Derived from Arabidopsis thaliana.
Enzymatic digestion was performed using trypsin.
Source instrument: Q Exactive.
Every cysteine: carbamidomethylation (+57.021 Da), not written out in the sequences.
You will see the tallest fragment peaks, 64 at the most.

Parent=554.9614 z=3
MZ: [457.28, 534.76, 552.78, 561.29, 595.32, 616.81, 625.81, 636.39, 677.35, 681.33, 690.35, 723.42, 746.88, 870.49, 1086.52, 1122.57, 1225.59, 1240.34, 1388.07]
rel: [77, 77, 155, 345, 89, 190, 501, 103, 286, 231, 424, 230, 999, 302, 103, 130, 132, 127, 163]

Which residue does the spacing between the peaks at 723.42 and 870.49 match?
It works out to 147.07, which fits phenylalanine (F) (residue mass 147.07).

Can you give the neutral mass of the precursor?
Applying (m/z − 1.00728) × 3 yields 1661.862 Da.

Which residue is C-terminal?
Lysine, i.e. K.

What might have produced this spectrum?
AVLEEGGHFSGIYRK, almost certain

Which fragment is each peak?
552.78 is y10-NH3++; 561.29 is y10++; 616.81 is y11-H2O++; 625.81 is y11++; 636.39 is y5; 681.33 is y12-H2O++; 690.35 is y12++; 723.42 is y6; 746.88 is y13++; 870.49 is y7